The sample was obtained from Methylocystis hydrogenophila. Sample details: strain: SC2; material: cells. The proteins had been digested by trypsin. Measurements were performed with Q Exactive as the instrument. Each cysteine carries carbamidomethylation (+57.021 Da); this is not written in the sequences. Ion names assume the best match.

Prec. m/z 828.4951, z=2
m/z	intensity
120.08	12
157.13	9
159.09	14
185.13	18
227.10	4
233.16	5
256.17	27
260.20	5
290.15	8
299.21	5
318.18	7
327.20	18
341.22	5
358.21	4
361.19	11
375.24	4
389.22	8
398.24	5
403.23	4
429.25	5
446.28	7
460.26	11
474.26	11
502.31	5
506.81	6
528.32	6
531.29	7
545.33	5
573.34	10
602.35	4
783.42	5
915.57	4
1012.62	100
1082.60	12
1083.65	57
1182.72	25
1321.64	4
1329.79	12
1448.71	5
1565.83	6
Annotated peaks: y3 +ISR = 375.24 | y9 = 915.57 | y10 +P = 1012.62 | y10++ = 506.81 | y11 +A = 1083.65 | y12 +V = 1182.72 | y13 +F = 1329.79 | b2 +AL = 185.13 | b3 +A = 256.17 | b4 +A = 327.20 | b6 +FV = 573.34 | y3-NH3 = 358.21 | a2 = 157.13 | a4 = 299.21 | int AAF = 290.15 | int AFV = 318.18 | int AAFV = 389.22 | int LAAF = 403.23 | F immonium = 120.08
First choice: ALAAFVAPGGTLLVISR
Est. probability: 99%
Mods: none
Formula: C77H130N20O20
Calculated monoisotopic mass: 1654.9770 Da
Intensity explained: 71%
Bonds covered: 8 of 16
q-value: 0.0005
Neutral mass: 1654.976 Da